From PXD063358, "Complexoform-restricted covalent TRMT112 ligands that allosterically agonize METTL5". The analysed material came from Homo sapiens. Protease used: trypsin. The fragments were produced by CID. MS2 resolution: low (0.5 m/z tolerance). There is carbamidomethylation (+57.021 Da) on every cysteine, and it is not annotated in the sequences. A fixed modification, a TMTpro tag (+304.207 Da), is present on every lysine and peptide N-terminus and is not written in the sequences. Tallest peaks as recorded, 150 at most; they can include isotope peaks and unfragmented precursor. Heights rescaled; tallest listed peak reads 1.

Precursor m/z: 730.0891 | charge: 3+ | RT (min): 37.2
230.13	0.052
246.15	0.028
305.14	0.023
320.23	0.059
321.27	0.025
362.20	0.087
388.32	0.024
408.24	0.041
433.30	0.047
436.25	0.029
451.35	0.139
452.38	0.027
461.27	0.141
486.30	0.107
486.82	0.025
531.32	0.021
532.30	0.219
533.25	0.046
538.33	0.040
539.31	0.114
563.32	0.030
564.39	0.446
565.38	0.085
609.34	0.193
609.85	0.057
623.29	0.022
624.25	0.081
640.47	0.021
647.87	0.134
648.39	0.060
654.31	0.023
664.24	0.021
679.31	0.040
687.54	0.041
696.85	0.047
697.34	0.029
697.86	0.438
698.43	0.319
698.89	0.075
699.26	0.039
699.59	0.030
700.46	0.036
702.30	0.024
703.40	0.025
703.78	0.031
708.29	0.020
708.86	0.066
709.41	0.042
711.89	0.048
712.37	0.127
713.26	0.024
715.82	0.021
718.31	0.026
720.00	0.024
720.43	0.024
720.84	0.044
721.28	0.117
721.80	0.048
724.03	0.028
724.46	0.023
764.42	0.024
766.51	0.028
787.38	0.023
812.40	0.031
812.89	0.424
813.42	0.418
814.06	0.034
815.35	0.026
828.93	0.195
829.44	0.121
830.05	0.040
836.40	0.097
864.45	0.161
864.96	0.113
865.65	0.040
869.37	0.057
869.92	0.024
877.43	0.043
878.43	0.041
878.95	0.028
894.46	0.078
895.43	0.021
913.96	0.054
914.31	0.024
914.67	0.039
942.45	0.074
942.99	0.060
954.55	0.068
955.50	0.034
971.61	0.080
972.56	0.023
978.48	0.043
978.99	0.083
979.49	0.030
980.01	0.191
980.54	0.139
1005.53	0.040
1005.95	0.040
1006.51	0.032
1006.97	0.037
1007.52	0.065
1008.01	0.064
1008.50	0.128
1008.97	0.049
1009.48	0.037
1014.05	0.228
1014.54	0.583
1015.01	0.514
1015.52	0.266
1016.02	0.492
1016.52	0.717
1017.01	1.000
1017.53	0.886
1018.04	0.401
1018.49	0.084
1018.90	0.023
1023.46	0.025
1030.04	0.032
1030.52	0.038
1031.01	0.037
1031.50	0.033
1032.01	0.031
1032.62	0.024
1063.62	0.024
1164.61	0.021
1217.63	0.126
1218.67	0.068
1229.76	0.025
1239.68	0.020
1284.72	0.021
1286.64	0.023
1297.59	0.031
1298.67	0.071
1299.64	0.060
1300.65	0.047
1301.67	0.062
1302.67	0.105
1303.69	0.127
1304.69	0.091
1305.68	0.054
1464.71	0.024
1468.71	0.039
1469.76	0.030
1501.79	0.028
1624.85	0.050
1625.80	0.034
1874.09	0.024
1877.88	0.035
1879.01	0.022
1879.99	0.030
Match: GVAPVSRPPEQSDLK - 0.99
Calculated mass: 2187.2509 Da
Intensity explained: 22%
Protein: Transmembrane protein 131-like (TMEM131L, A2VDJ0)
Protein positions: 1224-1238
Precursor neutral mass: 2187.245 Da
Residues whose order the peaks leave open: P4-S6, S12-D13
Assigned peaks: [(451.35, "y1"), (564.39, "y2"), (766.51, "y4"), (894.46, "y5"), (1023.46, "y6"), (1217.63, "y8"), (609.34, "y8++"), (687.54, "y9++"), (828.93, "y12++"), (864.45, "y13++"), (913.96, "y14++"), (362.20, "b1"), (461.27, "b2"), (532.30, "b3"), (815.35, "b6"), (971.61, "b7"), (486.30, "b7++"), (647.87, "b10++"), (712.37, "b11++"), (1624.85, "b13"), (812.89, "b13++"), (1005.53, "y6-H2O"), (452.38, "y1 isotope"), (533.25, "b3 isotope"), (565.38, "y2 isotope"), (895.43, "y5 isotope"), (972.56, "b7 isotope"), (1218.67, "y8 isotope"), (1625.80, "b13 isotope")]